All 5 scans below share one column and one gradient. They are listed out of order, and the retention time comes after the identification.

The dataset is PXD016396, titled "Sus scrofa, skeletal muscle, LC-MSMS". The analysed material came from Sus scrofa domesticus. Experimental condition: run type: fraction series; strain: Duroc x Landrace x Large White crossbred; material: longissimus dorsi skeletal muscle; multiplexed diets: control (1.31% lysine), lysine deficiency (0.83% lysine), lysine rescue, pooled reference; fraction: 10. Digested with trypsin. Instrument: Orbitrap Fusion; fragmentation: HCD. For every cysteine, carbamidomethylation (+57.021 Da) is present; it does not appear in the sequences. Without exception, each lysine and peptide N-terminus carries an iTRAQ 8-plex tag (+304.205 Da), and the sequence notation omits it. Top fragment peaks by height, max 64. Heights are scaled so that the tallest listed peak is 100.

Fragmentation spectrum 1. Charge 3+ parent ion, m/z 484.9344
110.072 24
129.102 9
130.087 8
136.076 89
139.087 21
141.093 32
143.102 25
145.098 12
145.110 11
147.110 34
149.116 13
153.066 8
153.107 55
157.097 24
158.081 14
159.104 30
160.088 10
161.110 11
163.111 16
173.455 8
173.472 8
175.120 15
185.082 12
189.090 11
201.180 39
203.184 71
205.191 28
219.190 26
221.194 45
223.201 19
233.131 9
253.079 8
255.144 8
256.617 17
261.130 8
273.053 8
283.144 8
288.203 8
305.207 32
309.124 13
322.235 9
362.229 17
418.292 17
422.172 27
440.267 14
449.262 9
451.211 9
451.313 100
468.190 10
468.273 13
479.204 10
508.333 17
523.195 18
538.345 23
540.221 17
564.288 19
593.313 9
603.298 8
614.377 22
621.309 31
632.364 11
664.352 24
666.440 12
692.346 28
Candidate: GSN[Deamidated]GAFYK
Confidence: 0.99
Matched peaks:
mz,ion
136.076,imm Y
305.207,cleaved tag
362.229,b1
449.262,b2
451.313,y1
564.288,b3
593.313,a4
603.298,b4-H2O
614.377,y2
621.309,b4
664.352,a5
692.346,b5
RT: 33.2 min

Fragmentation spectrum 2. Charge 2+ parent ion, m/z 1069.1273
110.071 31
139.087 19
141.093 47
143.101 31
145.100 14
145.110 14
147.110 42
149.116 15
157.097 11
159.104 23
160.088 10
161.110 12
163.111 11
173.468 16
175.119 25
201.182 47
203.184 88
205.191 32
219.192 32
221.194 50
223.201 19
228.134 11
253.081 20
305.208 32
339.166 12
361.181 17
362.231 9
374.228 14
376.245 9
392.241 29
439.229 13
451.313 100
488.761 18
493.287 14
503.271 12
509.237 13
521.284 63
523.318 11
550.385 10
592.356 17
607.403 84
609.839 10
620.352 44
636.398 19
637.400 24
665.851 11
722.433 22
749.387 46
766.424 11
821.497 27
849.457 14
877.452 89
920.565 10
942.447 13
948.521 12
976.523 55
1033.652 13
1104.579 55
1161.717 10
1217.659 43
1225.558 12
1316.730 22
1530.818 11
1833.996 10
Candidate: SEVEQVQLVVDGVK
Confidence: 0.90
Matched peaks:
mz,ion
157.097,GV internal
228.134,QV internal
305.208,cleaved tag
392.241,b1
451.313,y1
493.287,a2
503.271,b2-H2O
521.284,b2
550.385,y2
592.356,a3
607.403,y3
620.352,b3
722.433,y4
749.387,b4
821.497,y5
849.457,a5
877.452,b5
920.565,y6
948.521,a6
976.523,b6
1033.652,y7
1104.579,b7
1161.717,y8
1217.659,b8
1316.730,b9
1530.818,b11
RT: 58.3 min

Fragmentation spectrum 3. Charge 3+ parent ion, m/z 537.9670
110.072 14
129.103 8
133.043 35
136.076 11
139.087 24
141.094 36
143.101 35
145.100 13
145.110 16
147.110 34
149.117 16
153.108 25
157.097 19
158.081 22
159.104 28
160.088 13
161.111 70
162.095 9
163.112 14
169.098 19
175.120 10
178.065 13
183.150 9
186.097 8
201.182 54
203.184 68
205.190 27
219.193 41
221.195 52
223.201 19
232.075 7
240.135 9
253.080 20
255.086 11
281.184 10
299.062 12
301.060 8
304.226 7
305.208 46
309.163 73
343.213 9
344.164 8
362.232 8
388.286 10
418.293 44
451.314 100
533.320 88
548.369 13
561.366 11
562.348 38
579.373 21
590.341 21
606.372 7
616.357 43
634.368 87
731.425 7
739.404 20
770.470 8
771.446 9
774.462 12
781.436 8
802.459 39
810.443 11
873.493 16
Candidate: LDTPAACQK
Confidence: 0.99
Matched peaks:
mz,ion
133.043,imm C(cam)
240.135,PAA internal
418.293,b1
451.314,y1
533.320,b2
561.366,y2-H2O
562.348,y2-NH3
579.373,y2
606.372,a3
616.357,b3-H2O
634.368,b3
731.425,b4
739.404,y3
774.462,a5
802.459,b5
810.443,y4
873.493,b6
RT: 28.9 min

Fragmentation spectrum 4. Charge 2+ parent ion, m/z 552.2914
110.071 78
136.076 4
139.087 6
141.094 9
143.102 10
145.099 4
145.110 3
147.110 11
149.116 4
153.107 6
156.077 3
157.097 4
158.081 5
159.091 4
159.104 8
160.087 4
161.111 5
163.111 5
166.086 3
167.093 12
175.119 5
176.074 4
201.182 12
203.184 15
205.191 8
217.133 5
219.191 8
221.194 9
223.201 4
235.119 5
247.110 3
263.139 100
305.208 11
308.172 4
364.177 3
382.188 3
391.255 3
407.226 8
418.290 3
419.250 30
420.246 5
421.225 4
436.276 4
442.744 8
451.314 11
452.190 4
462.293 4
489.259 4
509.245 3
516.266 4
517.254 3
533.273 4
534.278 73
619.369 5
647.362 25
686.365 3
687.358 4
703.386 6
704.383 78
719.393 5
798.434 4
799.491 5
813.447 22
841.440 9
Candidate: NDLGHPF
Confidence: 0.95
Matched peaks:
mz,ion
110.071,imm H
166.086,y1
235.119,HP internal
263.139,y2
308.172,LGH internal
382.188,y3-H2O
391.255,a1
419.250,b1
421.225,b5++
516.266,b2-H2O
517.254,b2-NH3
534.278,b2
619.369,a3
647.362,b3
686.365,b4-H2O
687.358,b4-NH3
704.383,b4
813.447,a5
841.440,b5
RT: 36.8 min

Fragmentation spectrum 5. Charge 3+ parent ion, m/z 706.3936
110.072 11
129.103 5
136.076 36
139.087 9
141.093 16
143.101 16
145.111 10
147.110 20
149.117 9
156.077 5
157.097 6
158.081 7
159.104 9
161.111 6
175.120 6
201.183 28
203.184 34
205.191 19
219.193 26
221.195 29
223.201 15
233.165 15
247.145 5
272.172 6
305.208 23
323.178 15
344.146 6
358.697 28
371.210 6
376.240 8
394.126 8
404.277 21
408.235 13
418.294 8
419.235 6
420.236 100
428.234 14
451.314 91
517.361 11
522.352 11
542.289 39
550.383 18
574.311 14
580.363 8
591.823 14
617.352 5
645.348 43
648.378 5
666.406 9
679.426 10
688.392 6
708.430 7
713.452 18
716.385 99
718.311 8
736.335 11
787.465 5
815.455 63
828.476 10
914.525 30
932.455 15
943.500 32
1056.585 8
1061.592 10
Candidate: DPGAAVVFIN[Deamidated]DYVK
Confidence: 0.99
Matched peaks:
mz,ion
136.076,imm Y
247.145,VF internal
344.146,IN[Deamidated]D internal
394.126,N[Deamidated]DY internal
420.236,b1
451.314,y1
550.383,y2
574.311,b3
617.352,a4
645.348,b4
688.392,a5
713.452,y3
716.385,b5
815.455,b6
828.476,y4
914.525,b7
943.500,y5
1056.585,y6
1061.592,b8
RT: 58.3 min